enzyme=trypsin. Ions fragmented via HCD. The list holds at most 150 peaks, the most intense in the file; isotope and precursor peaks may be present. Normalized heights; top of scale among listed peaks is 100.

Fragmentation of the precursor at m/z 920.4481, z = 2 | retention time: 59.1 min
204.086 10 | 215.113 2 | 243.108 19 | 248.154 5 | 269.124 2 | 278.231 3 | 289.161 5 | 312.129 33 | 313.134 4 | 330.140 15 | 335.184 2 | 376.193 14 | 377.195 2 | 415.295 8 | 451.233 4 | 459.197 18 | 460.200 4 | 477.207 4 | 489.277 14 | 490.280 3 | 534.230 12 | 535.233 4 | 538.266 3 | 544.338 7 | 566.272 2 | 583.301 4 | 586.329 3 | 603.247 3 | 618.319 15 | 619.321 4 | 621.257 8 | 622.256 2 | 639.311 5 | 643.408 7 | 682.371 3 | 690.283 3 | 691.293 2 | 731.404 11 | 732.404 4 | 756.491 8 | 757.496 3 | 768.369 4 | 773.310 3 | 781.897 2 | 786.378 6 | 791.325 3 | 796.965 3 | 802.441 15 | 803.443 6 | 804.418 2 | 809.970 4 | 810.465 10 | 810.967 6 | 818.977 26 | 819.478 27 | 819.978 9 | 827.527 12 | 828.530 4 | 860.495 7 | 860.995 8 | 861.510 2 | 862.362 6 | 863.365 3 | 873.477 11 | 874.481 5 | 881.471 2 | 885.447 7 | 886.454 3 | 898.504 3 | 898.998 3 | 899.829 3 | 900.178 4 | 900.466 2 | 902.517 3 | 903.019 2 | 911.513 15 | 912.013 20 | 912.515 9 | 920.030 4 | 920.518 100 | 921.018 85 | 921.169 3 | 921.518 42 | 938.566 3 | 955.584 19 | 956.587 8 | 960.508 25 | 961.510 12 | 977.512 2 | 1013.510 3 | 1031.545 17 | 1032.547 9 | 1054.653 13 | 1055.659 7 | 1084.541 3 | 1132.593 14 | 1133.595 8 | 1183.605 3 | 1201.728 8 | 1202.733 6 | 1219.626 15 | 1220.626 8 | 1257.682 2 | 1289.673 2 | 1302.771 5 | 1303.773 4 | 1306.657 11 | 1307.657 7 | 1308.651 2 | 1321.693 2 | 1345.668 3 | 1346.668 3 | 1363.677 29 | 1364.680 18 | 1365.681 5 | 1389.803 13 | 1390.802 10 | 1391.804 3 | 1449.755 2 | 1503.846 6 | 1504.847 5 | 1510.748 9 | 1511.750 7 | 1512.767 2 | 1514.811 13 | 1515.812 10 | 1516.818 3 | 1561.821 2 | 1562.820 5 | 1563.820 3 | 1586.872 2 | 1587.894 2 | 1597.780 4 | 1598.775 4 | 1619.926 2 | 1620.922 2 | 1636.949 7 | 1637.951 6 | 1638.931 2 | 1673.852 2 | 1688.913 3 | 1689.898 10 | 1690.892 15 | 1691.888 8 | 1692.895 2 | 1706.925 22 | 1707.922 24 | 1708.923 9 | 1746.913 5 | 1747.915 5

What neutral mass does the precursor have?
1838.882 Da, obtained as 2 × (m/z − 1.00728).

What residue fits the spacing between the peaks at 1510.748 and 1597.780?
Subtraction gives 87.032, which matches the residue mass of serine (S) (87.032).

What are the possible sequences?
(carb)-GAASFGSSTASAALELSNR, 99%

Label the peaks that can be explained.
b4-H2O 312.129 | y14 1363.677 | y9 960.508 | b3 243.108 | y14 M+1 1364.680 | b5-H2O 459.197 | y10 1031.545 | y7 802.441 | y12 1219.626 | y5 618.319 | b4 330.140 | y3 376.193 | y4 489.277 | y11 1132.593 | b6 534.230 | y9 M+1 961.510 | y6 731.404 | y8 873.477 | y13 1306.657 | y10 M+1 1032.547 | y15 1510.748 | y12 M+1 1220.626 | y11 M+1 1133.595 | b7 621.257 | y13 M+1 1307.657 | y15 M+1 1511.750 | y7 M+1 803.443 | b10-H2O 862.362 | y14 M+2 1365.681 | y8 M+1 874.481 | y2 289.161 | y16 1597.780 | y6 M+1 732.404 | b5 477.207 | y5 M+1 619.321 | b4-H2O M+1 313.134 | b5-H2O M+1 460.200 | y16 M+1 1598.775 | b6 M+1 535.233 | y14-H2O 1345.668 | b7-H2O 603.247 | b9-H2O 791.325 | b8-H2O 690.283 | y14-H2O M+1 1346.668 | y4 M+1 490.280 | b10-H2O M+1 863.365 | a3 215.113 | y3 M+1 377.195 | y13 M+2 1308.651 | b8-H2O M+1 691.293 | b7 M+1 622.256